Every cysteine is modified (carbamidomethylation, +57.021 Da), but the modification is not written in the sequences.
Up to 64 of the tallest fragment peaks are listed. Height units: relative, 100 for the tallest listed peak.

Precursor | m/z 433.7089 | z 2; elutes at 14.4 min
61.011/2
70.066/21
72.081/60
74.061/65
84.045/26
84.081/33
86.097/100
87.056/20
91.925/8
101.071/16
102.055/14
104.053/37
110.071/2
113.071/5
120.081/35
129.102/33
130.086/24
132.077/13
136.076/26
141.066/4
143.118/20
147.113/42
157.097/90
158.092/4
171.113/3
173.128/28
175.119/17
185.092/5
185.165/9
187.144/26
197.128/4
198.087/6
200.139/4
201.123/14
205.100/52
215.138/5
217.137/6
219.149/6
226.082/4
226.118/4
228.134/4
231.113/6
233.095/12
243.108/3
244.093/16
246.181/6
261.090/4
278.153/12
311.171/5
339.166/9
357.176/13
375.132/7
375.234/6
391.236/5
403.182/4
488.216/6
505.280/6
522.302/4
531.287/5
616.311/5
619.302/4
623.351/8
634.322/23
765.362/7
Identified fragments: 74.061 = a1+, 84.045 = immonium E-H2O, 84.081 = immonium K-NH3, 86.097 = immonium L/I, 87.056 = immonium N, 102.055 = immonium E, 104.053 = immonium M, 129.102 = y1-H2O+, 130.086 = y1-NH3+, 147.113 = y1+, 205.100 = a2+, 233.095 = b2+, 278.153 = y2+, 339.166 = internal ENL-H2O, 357.176 = internal ENL, 375.132 = internal MEN, 391.236 = y3+, 488.216 = internal MENL, 505.280 = y4+, 616.311 = y5-H2O+, 634.322 = y5+, 765.362 = y6+
Best hit: TMENLMK
Assignment confidence: secure
Competing matches: none close
Mods: none; Intensity explained: 51%; From protein: Rubrerythrin (Cthe_0860, A3DDR5); Neutral mass: 865.403 Da; Order taken from the database: none

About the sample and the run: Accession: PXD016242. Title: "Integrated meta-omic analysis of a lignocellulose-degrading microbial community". Experimental condition: organism: SEM1b microbial consortium (Ruminiclostridium thermocellum, Coprothermobacter proteolyticus, Methanothermobacter thermautotrophicus and others); material: cells from culture; medium: spruce cellulose medium; time: 13 h. Digestion of the proteins employed trypsin. The instrument in this experiment was Q Exactive; ions were fragmented by HCD.